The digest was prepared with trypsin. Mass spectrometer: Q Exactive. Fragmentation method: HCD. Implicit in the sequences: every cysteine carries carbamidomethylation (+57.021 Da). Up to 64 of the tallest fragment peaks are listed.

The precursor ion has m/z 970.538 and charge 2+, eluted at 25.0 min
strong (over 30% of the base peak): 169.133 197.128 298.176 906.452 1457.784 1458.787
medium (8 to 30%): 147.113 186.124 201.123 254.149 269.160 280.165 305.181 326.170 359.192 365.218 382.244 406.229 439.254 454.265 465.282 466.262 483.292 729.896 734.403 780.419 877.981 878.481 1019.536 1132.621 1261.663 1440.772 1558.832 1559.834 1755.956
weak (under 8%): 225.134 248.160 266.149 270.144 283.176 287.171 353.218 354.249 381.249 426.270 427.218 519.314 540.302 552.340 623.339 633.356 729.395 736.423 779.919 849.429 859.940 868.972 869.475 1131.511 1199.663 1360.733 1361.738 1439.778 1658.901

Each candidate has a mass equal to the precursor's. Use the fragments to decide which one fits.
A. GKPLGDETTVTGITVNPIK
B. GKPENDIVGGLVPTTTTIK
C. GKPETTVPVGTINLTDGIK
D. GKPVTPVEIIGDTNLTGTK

D. b and y ions matched in the spectrum: 4 for A, 4 for B, 4 for C and 22 for D.

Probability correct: 99%
Fragment ions: 147.113 -> y1, 169.133 -> PV-CO internal, 186.124 -> b2, 197.128 -> PV internal, 201.123 -> VT internal, 248.160 -> y2, 266.149 -> b3-NH3, 280.165 -> PVT-H2O internal, 283.176 -> b3, 287.171 -> y3-H2O, 298.176 -> PVT internal, 305.181 -> y3, 326.170 -> PVE internal, 354.249 -> a4, 365.218 -> b4-NH3, 382.244 -> b4, 406.229 -> y4, 426.270 -> KPVT internal, 427.218 -> TPVE internal, 439.254 -> PVEI internal, 465.282 -> b5-H2O, 466.262 -> b5-NH3, 483.292 -> b5, 519.314 -> y5, 552.340 -> PVEII internal, 623.339 -> PVTPVE internal, 633.356 -> y6, 729.395 -> y14^2, 734.403 -> y7, 779.919 -> y15^2, 780.419 -> y15^2+i, 849.429 -> y8, 868.972 -> y17-H2O^2, 869.475 -> y17-H2O^2+i, 877.981 -> y17^2, 878.481 -> y17^2+i, 906.452 -> y9, 1019.536 -> y10, 1132.621 -> y11, 1261.663 -> y12, 1360.733 -> y13, 1361.738 -> y13+i, 1439.778 -> y14-H2O, 1440.772 -> y14-H2O+i, 1457.784 -> y14, 1458.787 -> y14+i, 1558.832 -> y15, 1559.834 -> y15+i